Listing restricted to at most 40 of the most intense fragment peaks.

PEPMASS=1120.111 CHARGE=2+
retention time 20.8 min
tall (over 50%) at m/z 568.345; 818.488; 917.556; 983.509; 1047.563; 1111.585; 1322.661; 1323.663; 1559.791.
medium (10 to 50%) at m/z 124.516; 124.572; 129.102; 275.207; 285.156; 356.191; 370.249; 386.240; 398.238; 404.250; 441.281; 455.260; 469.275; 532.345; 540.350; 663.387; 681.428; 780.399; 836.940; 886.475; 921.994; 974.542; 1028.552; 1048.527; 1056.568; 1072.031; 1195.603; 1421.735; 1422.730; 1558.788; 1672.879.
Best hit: LAGGVAVIHVGAATETEMKEKK
P(correct): 0.90
Also possible: none close
Modified residues: none
Formula: C97H167N27O31S
Calculated monoisotopic mass: 2238.2042 Da
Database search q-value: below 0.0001
Precursor neutral mass: 2238.207 Da
Stretches of unproven order: L1-V5, G11-E17
Marked peaks: y2 at 275.207, y3 at 404.250, y4 at 532.345, y5 at 663.387, y12 at 1322.661, y13 at 1421.735, y14 at 1558.788, b5 at 398.238, b6 at 469.275, b7 at 568.345, b8 at 681.428, b9 at 818.488, b10 at 917.556, y1-H2O at 129.102, y3-H2O at 386.240, a6 at 441.281, a7 at 540.350, precursor-NH3++ at 1111.585, internal-AGGV at 285.156, y12 isotope at 1323.663

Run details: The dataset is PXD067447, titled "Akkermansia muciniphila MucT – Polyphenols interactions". Biological source: Akkermansia muciniphila ATCC BAA-835. The sample: strain: MucT (ATCC BAA-835); material: cells; medium: basal medium; treatment: vehicle control; time: 21 h. The digestion used trypsin. For these measurements the instrument was Orbitrap Exploris 480 and fragmentation was done by HCD.